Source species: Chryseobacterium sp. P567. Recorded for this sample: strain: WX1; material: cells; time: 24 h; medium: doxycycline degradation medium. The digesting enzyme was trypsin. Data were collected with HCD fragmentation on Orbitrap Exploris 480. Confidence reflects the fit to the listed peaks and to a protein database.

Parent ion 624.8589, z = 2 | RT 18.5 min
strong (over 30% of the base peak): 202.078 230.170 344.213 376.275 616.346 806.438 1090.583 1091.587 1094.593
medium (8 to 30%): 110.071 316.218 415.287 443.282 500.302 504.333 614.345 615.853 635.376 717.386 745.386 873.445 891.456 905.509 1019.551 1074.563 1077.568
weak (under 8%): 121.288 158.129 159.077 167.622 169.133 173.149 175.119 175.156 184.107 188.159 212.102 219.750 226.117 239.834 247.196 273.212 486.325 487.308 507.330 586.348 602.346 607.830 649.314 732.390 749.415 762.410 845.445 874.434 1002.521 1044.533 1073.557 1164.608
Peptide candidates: {"[TMT6plex]-NVGNMQK[TMT6plex]": "99%"}
Theoretical neutral mass: 1247.7062 Da
Intensity explained: 53%
Cleavages seen: 6 of 6
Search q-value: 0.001
Observed mass: 1247.703 Da
Termini: one end was not made by the enzyme
Residues whose order the peaks leave open: none
What each peak is: 230.170 is cleaved tag, 316.218 is a1, 344.213 is b1, 376.275 is y1, 415.287 is a2, 443.282 is b2, 486.325 is y2-H2O, 487.308 is y2-NH3, 500.302 is b3, 504.333 is y2, 586.348 is a4, 614.345 is b4, 615.853 is p-H2O^2, 616.346 is p-NH3^2, 635.376 is y3, 717.386 is a5, 732.390 is y4-NH3, 745.386 is b5, 749.415 is y4, 806.438 is y5, 845.445 is a6, 873.445 is b6, 905.509 is y6